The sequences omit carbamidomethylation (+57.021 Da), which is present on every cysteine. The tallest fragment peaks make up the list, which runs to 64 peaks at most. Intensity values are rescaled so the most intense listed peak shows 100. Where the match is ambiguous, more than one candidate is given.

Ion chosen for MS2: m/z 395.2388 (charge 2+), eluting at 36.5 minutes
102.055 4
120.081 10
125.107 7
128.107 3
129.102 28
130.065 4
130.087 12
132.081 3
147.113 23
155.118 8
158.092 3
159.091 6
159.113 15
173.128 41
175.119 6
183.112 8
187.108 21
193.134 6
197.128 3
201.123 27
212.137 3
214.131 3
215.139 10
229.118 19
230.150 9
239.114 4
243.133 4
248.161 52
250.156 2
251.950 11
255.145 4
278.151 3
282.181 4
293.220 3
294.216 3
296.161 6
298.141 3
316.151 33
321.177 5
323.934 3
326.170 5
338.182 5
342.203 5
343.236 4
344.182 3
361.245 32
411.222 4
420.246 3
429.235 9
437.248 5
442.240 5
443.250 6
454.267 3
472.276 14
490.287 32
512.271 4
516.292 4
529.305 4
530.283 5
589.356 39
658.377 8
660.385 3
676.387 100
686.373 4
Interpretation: LSVELTK, probability 99%
Elemental formula: C35H64N8O12 | Precursor error: -1.7 ppm | Observed mass: 788.463 Da | Order not fixed by the main ion series: none
What each peak is:
m/z 102.055: immonium E
m/z 129.102: y1-H2O
m/z 130.087: y1-NH3
m/z 147.113: y1
m/z 159.113: internal SV-CO
m/z 173.128: a2
m/z 183.112: b2-H2O
m/z 187.108: internal SV
m/z 197.128: internal LT-H2O
m/z 201.123: b2
m/z 215.139: internal LT
m/z 229.118: internal VE
m/z 230.150: y2-H2O
m/z 243.133: internal EL
m/z 248.161: y2
m/z 282.181: b3-H2O
m/z 298.141: internal SVE-H2O
m/z 316.151: internal SVE
m/z 326.170: internal ELT-H2O
m/z 342.203: internal VEL
m/z 343.236: y3-H2O
m/z 344.182: internal ELT
m/z 361.245: y3
m/z 411.222: b4-H2O
m/z 429.235: b4
m/z 443.250: internal VELT
m/z 472.276: y4-H2O
m/z 490.287: y4
m/z 589.356: y5
m/z 658.377: y6-H2O
m/z 676.387: y6

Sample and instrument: Enzyme used for proteolysis: trypsin.